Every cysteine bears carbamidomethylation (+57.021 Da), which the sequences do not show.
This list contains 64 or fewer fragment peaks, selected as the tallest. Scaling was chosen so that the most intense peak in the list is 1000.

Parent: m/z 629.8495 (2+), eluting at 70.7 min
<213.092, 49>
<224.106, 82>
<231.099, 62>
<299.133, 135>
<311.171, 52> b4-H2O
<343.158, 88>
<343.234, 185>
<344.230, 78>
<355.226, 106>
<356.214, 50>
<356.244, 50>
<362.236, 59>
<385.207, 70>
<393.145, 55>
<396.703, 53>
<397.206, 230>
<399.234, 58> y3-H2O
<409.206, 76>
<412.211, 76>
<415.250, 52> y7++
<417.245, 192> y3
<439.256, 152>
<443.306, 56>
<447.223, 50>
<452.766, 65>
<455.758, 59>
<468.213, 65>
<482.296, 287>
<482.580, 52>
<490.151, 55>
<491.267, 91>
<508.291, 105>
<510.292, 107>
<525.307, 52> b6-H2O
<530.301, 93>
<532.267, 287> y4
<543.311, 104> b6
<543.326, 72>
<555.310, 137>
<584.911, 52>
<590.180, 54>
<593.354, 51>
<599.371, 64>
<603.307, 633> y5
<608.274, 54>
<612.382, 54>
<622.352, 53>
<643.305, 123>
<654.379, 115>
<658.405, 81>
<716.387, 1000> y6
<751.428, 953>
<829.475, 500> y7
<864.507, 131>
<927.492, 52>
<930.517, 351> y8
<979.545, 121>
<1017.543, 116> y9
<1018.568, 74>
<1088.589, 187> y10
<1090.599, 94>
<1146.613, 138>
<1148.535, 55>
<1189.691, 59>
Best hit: IGASTLLADIER (99%)
Chemical formula: C54H95N15O19
Calculated monoisotopic mass: 1257.6929 Da
Precursor mass error: -6.7 ppm
Explained intensity: 40%
Backbone bonds with an ion: 8 of 11
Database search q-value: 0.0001
Protein match: Deoxyribose-phosphate aldolase (DERA, Q3T0V9)
Protein's organism: Bos taurus
Neutral mass: 1257.684 Da

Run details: Taxonomy: Bos taurus. Embryo pools lysed, reduced, alkylated and Trypsin/LysC digested with PreOmics iST kit; one embryo-equivalent (~300 ng) on Aurora C18 nanoLC column, 120 min gradient, timsTOF Pro DDA-PASEF; spectral counting quantification. The sample: strain: Holstein (donor dams); material: pooled embryos; setting: developed in vivo; time: blastocyst. Enzyme used for proteolysis: trypsin. Measurements were performed with timsTOF Pro as the instrument.